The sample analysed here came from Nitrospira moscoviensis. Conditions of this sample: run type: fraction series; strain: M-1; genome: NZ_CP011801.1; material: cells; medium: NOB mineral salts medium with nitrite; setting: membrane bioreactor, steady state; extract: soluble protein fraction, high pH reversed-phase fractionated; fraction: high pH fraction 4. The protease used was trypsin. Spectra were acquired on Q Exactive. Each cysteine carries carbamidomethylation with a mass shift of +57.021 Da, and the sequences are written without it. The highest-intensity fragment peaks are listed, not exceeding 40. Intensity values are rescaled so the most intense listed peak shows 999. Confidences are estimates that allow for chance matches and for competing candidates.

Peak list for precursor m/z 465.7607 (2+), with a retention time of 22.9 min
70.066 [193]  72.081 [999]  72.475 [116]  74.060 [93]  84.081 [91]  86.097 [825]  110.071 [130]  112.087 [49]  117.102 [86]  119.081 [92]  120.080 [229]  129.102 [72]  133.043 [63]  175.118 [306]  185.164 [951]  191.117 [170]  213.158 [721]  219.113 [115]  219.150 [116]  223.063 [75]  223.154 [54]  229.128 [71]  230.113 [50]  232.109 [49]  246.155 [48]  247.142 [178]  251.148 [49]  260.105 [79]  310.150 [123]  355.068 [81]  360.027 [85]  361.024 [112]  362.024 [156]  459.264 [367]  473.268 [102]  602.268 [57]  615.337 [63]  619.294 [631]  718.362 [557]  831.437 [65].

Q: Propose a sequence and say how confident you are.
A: VLVCGGVAR (0.99)

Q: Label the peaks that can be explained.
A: {"V immonium": 72.081, "L/I immonium": 86.097, "R-NH3 immonium": 112.087, "C(cam) immonium": 133.043, "y1+": 175.118, "a2+": 185.164, "b2+": 213.158, "y2-NH3+": 229.128, "VC-CO internal": 232.109, "y2+": 246.155, "VC internal": 260.105, "y6++": 310.150, "y5+": 459.264, "y6-NH3+": 602.268, "y6+": 619.294, "y7+": 718.362}

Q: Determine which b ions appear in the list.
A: b2.

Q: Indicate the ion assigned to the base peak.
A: The peak at m/z 72.081 belongs to V immonium, i.e. the immonium ion of valine.

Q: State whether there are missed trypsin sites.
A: None were missed.